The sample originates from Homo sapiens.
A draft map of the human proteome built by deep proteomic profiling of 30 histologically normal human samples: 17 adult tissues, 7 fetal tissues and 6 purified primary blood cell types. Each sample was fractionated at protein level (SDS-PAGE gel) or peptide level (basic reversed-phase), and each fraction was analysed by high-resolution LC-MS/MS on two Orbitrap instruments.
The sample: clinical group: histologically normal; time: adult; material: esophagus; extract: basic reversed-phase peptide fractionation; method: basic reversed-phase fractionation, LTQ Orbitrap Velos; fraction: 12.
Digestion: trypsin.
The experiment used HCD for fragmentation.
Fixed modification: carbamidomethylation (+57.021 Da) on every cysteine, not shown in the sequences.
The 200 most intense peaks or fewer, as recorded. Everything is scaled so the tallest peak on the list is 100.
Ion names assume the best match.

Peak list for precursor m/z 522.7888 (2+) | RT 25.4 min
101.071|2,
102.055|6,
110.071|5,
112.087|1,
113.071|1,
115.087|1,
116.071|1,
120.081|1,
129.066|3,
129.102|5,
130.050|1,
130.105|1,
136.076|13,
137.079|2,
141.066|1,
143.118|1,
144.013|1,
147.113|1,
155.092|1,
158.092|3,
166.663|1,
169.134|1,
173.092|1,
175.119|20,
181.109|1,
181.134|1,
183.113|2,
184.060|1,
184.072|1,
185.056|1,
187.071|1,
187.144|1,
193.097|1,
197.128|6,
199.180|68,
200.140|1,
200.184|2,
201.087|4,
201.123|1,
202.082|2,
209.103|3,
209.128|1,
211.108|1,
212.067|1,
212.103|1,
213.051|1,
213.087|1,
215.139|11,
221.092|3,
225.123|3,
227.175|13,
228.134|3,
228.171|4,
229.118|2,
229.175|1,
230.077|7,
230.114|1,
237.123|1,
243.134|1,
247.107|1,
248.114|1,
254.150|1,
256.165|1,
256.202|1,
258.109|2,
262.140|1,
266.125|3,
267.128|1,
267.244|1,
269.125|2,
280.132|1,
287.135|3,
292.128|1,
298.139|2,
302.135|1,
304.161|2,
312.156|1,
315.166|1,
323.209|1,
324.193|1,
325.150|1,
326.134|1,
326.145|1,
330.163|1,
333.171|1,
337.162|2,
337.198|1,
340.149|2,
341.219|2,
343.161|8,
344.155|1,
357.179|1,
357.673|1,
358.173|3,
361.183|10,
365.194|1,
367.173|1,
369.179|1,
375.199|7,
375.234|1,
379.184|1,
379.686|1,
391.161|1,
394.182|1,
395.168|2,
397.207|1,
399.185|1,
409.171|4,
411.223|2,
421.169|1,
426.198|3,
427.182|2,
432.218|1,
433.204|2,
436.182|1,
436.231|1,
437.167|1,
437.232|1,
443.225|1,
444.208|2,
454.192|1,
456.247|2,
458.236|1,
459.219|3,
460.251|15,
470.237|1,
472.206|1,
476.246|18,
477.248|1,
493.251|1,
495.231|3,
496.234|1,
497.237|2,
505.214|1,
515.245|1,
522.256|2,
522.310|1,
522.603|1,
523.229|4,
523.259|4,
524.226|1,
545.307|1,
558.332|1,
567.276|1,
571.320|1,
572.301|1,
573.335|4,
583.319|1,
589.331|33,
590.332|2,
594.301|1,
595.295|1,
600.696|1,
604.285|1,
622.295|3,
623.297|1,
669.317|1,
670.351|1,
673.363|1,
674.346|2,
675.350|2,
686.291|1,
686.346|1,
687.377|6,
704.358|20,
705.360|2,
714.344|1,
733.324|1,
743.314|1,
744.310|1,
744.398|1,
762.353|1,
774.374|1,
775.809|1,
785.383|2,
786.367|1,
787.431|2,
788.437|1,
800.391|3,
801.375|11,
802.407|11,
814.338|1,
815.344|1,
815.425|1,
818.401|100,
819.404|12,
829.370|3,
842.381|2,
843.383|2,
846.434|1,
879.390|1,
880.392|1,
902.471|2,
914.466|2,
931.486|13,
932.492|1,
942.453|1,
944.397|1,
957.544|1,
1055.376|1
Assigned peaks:
  175.119 y1
  304.161 y2
  375.199 y3
  476.246 y4
  589.331 y5
  704.358 y6
  818.401 y7
  931.486 y8
  227.175 b2
  341.219 b3
  456.247 b4
  158.092 y1-NH3
  287.135 y2-NH3
  358.173 y3-NH3
  458.236 y4-H2O
  459.219 y4-NH3
  230.114 y4-NH3^2
  571.320 y5-H2O
  572.301 y5-NH3
  686.346 y6-H2O
  800.391 y7-H2O
  801.375 y7-NH3
  914.466 y8-NH3
  323.209 b3-H2O
  324.193 b3-NH3
  199.180 a2
  173.092 int. TA
  187.144 int. LT-CO
  197.128 int. LT-H2O
  200.140 int. IN-CO
  201.087 int. AQ[+0.9840]
  201.123 int. DL-CO
  202.082 int. ND-CO
  215.139 int. LT
  228.134 int. IN
  229.118 int. DL
  230.077 int. ND
  302.135 int. TAQ[+0.9840]
  343.161 int. IND
  444.208 int. NDLT
  112.087 imm(R-NH3)
  200.184 a2 M+1
  477.248 y4 M+1
  590.332 y5 M+1
  705.360 y6 M+1
  819.404 y7 M+1
  932.492 y8 M+1
Peptide: LINDLTAQ[+0.9840]R
Est. probability: 0.99
PTMs: deamidation on Q8; Monoisotopic mass: 1043.5611 Da; Error: +1.8 ppm; Explained intensity: 61%